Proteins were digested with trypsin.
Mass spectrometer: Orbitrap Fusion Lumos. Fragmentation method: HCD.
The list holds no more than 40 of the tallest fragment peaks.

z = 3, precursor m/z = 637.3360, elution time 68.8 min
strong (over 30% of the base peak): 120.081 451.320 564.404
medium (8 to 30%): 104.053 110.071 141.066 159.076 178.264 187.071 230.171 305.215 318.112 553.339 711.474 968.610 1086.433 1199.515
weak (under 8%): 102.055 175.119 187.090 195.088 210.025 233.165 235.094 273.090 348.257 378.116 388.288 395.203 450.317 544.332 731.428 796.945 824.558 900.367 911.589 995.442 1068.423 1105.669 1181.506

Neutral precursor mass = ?
Taking the proton mass 1.00728 off the m/z and then multiplying by 3 gives 1908.986 Da.

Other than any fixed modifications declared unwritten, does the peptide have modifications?
Yes. Reportable: a TMTpro tag on K14.

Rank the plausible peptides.
GEMMDLQHGSLFLK[TMTpro] 0.99

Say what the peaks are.
mz,ion
451.320,y1
564.404,y2
120.081,immonium F
187.071,b2
711.474,y3
104.053,immonium M
159.076,a2
968.610,y6
110.071,immonium H
553.339,y7²⁺
1086.433,b10
318.112,b3
1199.515,b11
305.215,cleaved tag
824.558,y4
378.116,int. MMD
796.945,y11²⁺
911.589,y5
1105.669,y7
102.055,immonium E
1068.423,b10-H2O
1181.506,b11-H2O
731.428,y10²⁺
195.088,int. HG
544.332,y7-H2O²⁺
395.203,int. HGSL